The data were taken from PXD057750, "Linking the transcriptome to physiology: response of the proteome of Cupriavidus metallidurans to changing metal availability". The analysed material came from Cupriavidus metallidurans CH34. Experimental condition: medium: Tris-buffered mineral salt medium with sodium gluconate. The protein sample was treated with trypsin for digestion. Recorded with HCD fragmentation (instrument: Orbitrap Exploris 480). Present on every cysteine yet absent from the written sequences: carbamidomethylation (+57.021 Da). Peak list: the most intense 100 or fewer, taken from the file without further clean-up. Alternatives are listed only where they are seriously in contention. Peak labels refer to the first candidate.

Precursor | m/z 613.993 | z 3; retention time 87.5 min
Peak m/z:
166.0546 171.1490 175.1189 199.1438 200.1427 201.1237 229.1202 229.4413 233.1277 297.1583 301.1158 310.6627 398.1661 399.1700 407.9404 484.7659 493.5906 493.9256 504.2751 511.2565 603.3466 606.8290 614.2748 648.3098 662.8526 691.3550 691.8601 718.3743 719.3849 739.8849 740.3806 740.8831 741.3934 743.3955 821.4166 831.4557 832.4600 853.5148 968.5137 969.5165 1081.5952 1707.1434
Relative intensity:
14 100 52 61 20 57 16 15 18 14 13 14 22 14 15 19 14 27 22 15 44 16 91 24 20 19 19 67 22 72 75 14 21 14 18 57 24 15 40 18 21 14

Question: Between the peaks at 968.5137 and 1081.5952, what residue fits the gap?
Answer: Subtraction gives 113.0815, which matches the residue mass of leucine or isoleucine (L/I) (113.0841).

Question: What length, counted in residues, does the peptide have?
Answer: Number of residues: 16.

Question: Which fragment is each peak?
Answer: y1 +R 175.12, y4 +TVE 504.28, y5 +V 603.35, y6 +N[+0.9840] 718.37, y7 +L 831.46, y8 +H 968.51, y8^2+ 484.77, y9 +L 1081.60, y11^2+ +DQ 662.85, y12^2+ +G 691.36, y13^2+ +P 739.88, y13^3+ 493.59, y14^2+ +Y 821.42, b2 +VV 199.14, a2 171.15, internal VT 201.12, internal LN[+0.9840] 229.12, internal GDQ 301.12, internal PGDQ 398.17, internal PGDQLH 648.31, y12^2+ iso1 691.86, y13^2+ iso1 740.38, y13^2+ iso2 740.88, y7 iso1 832.46, y8 iso1 969.52

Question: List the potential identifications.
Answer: VVYPGDQLHLN[+0.9840]VTVER
How sure: firm
Other possibilities: none close